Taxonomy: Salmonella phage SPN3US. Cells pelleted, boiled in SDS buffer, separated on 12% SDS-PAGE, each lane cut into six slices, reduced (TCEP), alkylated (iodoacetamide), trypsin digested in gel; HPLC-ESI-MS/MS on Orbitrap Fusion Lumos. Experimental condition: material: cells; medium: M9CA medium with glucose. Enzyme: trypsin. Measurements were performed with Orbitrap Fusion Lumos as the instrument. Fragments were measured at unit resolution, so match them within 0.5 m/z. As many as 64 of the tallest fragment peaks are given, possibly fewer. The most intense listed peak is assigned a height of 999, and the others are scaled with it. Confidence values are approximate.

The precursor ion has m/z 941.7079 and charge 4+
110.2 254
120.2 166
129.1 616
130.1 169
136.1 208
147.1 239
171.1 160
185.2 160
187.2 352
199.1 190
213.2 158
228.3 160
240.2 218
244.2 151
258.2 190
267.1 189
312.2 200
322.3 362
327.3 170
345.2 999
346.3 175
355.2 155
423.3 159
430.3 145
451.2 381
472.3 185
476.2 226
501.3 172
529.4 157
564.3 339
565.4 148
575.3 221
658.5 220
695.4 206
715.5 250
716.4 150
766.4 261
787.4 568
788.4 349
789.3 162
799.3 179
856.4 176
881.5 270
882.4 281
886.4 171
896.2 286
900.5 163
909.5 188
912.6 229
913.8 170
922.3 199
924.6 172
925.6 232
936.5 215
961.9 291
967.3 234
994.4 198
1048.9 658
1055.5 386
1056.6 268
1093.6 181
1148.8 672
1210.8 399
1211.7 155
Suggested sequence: IAHELMADLEKETVDFVDNYDGTEKIPDVMPTK
Certainty: 0.99
Molecular formula: C165H259N39O57S2 | Error: +0.4 ppm | Share of listed intensity explained: 42% | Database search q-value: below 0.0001 | Neutral mass: 3762.802 Da
Fragment assignments:
* 110.2 = imm H
* 129.1 = y1-H2O
* 136.1 = imm Y
* 147.1 = y1
* 185.2 = b2
* 322.3 = b3
* 345.2 = y3
* 423.3 = a4
* 451.2 = b4
* 476.2 = y4
* 564.3 = b5
* 565.4 = b5 isotope
* 575.3 = y5
* 658.5 = y12++
* 695.4 = b6
* 766.4 = b7
* 787.4 = y7
* 788.4 = y7 isotope
* 881.5 = b8 or y23+++
* 900.5 = y8
* 961.9 = y17++ or y25+++
* 994.4 = b9